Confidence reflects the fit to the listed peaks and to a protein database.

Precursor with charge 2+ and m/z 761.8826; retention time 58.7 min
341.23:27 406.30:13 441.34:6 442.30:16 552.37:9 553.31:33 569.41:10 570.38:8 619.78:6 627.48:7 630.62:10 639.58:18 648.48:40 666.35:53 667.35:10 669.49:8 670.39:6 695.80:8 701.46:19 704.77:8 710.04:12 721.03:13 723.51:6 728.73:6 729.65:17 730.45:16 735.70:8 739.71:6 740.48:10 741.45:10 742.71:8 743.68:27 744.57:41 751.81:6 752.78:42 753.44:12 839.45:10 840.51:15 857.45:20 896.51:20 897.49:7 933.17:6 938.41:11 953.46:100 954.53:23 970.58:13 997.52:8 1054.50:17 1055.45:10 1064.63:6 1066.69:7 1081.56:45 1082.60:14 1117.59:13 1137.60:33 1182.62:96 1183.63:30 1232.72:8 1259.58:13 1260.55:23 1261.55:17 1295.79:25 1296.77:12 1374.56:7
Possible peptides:
1) NLLTQGMVLM(+15.99)DGSK (confidence 99%)
Mods: oxidation on M10
Precursor error: -1.6 ppm
Source protein: Leucine--tRNA ligase (leuS, Q182K8)
Position in protein: 553-566
Species: Clostridioides difficile
Residues the ladder does not order: M7-V8, G12-K14
Ions assigned: b(3) = 341.23, y(4) = 406.30, b(4) = 442.30, b(5)-H2O = 552.37, y(5) = 553.31, b(5) = 570.38, b(6) = 627.48, y(12)²⁺ = 648.48, y(6) = 666.35, y(6)+i = 667.35, y(13)²⁺ = 704.77, b(7)-H2O = 740.48, b(7)-NH3 = 741.45, parent-H2O²⁺ = 752.78, b(8)-H2O = 839.45, b(8)-NH3 = 840.51, b(8) = 857.45, y(8) = 896.51, y(8)+i = 897.49, y(9) = 953.46, y(9)+i = 954.53, b(9) = 970.58, y(10)-NH3 = 1064.63, y(10) = 1081.56, y(10)+i = 1082.60, b(10) = 1117.59, y(11) = 1182.62, y(11)+i = 1183.63, b(11) = 1232.72, y(12) = 1295.79, y(12)+i = 1296.77

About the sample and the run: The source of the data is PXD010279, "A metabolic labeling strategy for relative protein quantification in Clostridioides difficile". The sample derives from Clostridioides difficile 630. Experimental condition: strain: 630Δerm; material: cells; extract: cytosolic protein fraction; medium: brain heart infusion (BHI) complex medium; time: late exponential phase; internal standard: 15N-labelled cells grown on 15N-CDCM. Proteolysis was carried out with trypsin. Fragmentation by CID; spectra measured on LTQ Orbitrap Velos. Expect fragment mass errors of up to 0.5 m/z.